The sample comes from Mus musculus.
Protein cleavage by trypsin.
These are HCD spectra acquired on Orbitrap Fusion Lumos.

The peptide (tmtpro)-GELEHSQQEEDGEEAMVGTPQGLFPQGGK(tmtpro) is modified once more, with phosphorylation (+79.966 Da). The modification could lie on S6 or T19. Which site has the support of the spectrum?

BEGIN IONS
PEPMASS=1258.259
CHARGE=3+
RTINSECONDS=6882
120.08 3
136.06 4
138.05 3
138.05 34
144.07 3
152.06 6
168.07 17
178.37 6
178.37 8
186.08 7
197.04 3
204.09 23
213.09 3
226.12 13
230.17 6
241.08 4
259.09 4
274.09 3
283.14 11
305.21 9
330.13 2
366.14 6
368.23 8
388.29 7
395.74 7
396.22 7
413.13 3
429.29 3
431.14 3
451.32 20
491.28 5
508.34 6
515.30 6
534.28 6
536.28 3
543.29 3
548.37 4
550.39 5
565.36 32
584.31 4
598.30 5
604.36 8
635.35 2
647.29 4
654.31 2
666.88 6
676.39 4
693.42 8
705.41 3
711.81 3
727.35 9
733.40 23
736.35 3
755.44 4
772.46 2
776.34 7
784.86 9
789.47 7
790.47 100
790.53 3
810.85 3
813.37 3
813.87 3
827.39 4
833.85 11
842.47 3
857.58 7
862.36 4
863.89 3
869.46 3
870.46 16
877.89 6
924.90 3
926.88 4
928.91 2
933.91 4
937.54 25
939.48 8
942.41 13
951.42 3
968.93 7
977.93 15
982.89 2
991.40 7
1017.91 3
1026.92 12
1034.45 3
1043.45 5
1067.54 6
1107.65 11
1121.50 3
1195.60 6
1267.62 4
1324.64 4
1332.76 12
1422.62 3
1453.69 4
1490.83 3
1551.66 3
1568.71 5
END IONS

The location is S6: (tmtpro)-GELEHS(ph)QQEEDGEEAMVGTPQGLFPQGGK(tmtpro). Take b11++ at 833.85, b14++ at 991.40 and b15++ at 1026.92: this evidence fits S6 and not T19.

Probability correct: 99%
Annotated peaks:
790.47 y5+
565.36 y3+
937.54 y6+
733.40 b4+
451.32 y1+
870.46 b5+
977.93 b15-H3PO4++
226.12 int. PQ
942.41 b14-H3PO4++
1026.92 b15++
1332.76 y10+
1107.65 y8+
283.14 int. PQG
833.85 b11++
305.21 intact tag
727.35 b10-H3PO4++
784.86 b11-H3PO4++
939.48 b6-H3PO4+
604.36 b3+
693.42 y4+
991.40 b14++
776.34 b10++
395.74 y5++
396.22 int. PQGL
1067.54 b7-H3PO4+
1195.60 b8-H3PO4+
508.34 y2+
877.89 b13-H3PO4++
666.88 y10++
534.28 b7-H3PO4++
598.30 b8-H3PO4++
1043.45 b16-H3PO4++
1568.71 b11-H3PO4+
491.28 b2+
647.29 b8++
676.39 y4-NH3+
862.36 b12++
926.88 b13++
241.08 int. EE-H2O
1324.64 b9-H3PO4+
1453.69 b10-H3PO4+
259.09 int. EE
1017.91 b15-H2O++
705.41 a4+
711.81 b9++
120.08 imm. F
543.29 int. PQGLF
1422.62 b9+
842.47 a5+
813.87 b12-H3PO4++ 13C
813.37 b12-H3PO4++
431.14 int. EEDG
1551.66 b10+
1490.83 y12+
1121.50 b18-H3PO4++
330.13 int. EEA
982.89 b14-NH3++